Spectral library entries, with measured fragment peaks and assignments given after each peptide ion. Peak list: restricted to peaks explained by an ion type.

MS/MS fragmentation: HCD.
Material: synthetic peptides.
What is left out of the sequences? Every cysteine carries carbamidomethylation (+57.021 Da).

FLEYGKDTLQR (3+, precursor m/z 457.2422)
(120.081 46%) [imm. F]; (136.076 2%) [imm. Y]; (175.119 3%) [y1]; (186.124 4%) [int(GK)]; (215.139 2%) [int(TL)]; (233.165 57%) [a2]; (243.134 3%) [int(LE)]; (261.160 18%) [b2]; (265.118 6%) [int(EY-CO)]; (275.103 1%) [int(EY-H2O)];
(293.113 1%) [int(EY)]; (303.178 5%) [y2]; (380.720 4%) [y6++]; (390.202 3%) [b3]; (408.221 1%) [y10+++]; (409.230 15%) [y7++]; (416.262 3%) [y3]; (451.240 1%) [precursor-H2O+++]; (481.757 1%) [y8-H2O++]; (482.251 1%) [y8-NH3++];
(490.762 41%) [y8++]; (517.310 7%) [y4]; (546.278 81%) [y9-H2O++]; (555.283 100%) [y9++]; (602.821 2%) [y10-H2O++]; (611.825 51%) [y10++]; (632.337 15%) [y5]; (760.432 2%) [y6]; (817.454 10%) [y7]; (980.516 2%) [y8]
Confidence: very strong

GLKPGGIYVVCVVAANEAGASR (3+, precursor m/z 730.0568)
(133.043 6%) [imm. C(cam)]; (136.076 10%) [imm. Y]; (143.117 3%) [a2]; (171.113 5%) [b2]; (171.148 3%) [int(VV-CO)]; (175.119 5%) [y1]; (199.143 3%) [int(VV)]; (232.112 5%) [int(VC-CO)]; (260.106 12%) [int(VC)]; (262.151 7%) [y2];
(299.207 4%) [b3]; (325.188 5%) [int(PGGI)]; (333.189 4%) [y3]; (359.174 12%) [int(VVC)]; (390.209 22%) [y4]; (430.211 4%) [int(CVVA)]; (443.264 7%) [b9++]; (453.280 4%) [b5]; (458.241 3%) [int(VVCV)]; (461.247 29%) [y5];
(473.247 6%) [y10++]; (488.250 7%) [int(PGGIY)]; (492.796 6%) [b10++]; (572.813 8%) [b11++]; (587.320 13%) [int(PGGIYV)]; (590.287 14%) [y6]; (622.348 10%) [b12++]; (623.393 7%) [b7]; (687.298 3%) [y7-NH3]; (704.332 53%) [y7];
(707.390 3%) [b14++]; (758.334 5%) [y8-NH3]; (775.369 78%) [y8]; (786.459 12%) [b8]; (829.380 8%) [y9-NH3]; (846.407 100%) [y9]; (864.464 4%) [b17++]; (885.518 22%) [b9]; (928.452 6%) [y10-NH3]; (945.477 63%) [y10];
(984.589 16%) [b10]; (1044.542 23%) [y11]; (1144.620 13%) [b11]; (1204.573 16%) [y12]; (1243.683 18%) [b12]; (1303.648 3%) [y13]; (1342.750 5%) [b13]
Confidence: very strong